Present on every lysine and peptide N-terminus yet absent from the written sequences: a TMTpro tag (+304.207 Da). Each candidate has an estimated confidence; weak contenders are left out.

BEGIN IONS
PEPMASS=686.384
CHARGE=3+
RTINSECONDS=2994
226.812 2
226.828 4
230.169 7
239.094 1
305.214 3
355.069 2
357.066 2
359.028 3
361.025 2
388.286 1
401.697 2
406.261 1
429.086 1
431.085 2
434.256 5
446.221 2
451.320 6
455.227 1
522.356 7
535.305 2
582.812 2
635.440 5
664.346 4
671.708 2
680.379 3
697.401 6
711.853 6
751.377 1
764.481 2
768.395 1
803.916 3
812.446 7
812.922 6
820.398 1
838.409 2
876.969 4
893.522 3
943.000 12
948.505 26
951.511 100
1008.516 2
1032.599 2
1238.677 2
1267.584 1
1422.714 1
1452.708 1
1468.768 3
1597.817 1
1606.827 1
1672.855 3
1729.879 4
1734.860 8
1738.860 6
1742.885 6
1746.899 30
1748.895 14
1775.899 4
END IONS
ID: ETESSAVREELAK
P(correct): 99%
Next best: none
Formula: C75[13C]14H151N19[15N]4O31; Calculated monoisotopic mass: 2056.1297 Da; Explained intensity: 23%; Order taken from the database: A6-V7
Fragment ions: 522.36 [y2]; 812.45 [y12++]; 451.32 [y1]; 697.40 [y10++]; 711.85 [b10++]; 635.44 [y3]; 434.26 [b1]; 664.35 [b3]; 680.38 [precursor-H2O+++]; 893.52 [y5]; 803.92 [b12++]; 305.21 [intact tag]; 764.48 [y4]; 582.81 [b8++]; 1008.52 [b7]; 535.31 [b2]; 1032.60 [y6-NH3]; 838.41 [b5]; 820.40 [b5-H2O]; 768.40 [b11++]; 751.38 [b4]; 406.26 [a1]; 1606.83 [b12]

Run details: The protease here was trypsin. Data acquired on Orbitrap Fusion Lumos.